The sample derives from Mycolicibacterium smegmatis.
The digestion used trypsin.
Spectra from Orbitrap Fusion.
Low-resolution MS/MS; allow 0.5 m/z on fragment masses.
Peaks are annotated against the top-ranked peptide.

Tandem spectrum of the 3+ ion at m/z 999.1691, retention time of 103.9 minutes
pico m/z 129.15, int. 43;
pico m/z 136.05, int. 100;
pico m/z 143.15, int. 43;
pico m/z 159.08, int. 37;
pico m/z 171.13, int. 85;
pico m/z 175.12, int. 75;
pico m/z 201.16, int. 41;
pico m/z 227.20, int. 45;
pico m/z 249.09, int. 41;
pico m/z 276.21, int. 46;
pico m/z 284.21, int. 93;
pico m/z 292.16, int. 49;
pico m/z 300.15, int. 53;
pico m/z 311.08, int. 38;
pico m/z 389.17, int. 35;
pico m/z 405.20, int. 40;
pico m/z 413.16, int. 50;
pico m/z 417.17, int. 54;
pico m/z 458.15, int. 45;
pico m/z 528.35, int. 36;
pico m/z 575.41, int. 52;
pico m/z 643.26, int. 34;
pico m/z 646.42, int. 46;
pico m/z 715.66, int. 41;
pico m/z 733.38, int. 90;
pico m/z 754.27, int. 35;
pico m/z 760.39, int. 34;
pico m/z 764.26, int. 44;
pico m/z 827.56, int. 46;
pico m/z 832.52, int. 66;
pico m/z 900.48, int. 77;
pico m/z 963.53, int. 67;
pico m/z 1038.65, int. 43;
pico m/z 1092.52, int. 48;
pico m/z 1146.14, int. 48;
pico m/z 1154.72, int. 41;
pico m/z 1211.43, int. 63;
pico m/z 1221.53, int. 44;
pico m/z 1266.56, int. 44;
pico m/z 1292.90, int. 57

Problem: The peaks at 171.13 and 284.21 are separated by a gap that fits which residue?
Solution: The gap amounts to 113.08; the matching residue is leucine or isoleucine (L/I) at residue mass 113.08.

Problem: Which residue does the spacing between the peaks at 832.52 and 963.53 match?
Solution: The gap comes to 131.01. The residue that fits is methionine (M), residue mass 131.04.

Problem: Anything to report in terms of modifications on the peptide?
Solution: Nope.

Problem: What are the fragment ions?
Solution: 175.12 (y1 +R) | 646.42 (y6) | 733.38 (y7 +S) | 832.52 (y8 +V) | 963.53 (y9 +M) | 1092.52 (y10 +E) | 1221.53 (y11 +E) | 1154.72 (y21^2+) | 171.13 (b2 +AV) | 284.21 (b3 +L) | 143.15 (a2) | 575.41 (y5 or b5) | 1211.43 (y22^2+ or b22^2+) | 136.05 (Imm-Y)

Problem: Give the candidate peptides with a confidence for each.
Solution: {"AVLYQLQESVDTDKLAEEMVSAATIDR": "very strong, 99%"}

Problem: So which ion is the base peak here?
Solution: m/z 136.05 is assigned as Imm-Y, that is, the immonium ion of tyrosine.

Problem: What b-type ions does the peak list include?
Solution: b2 and b3.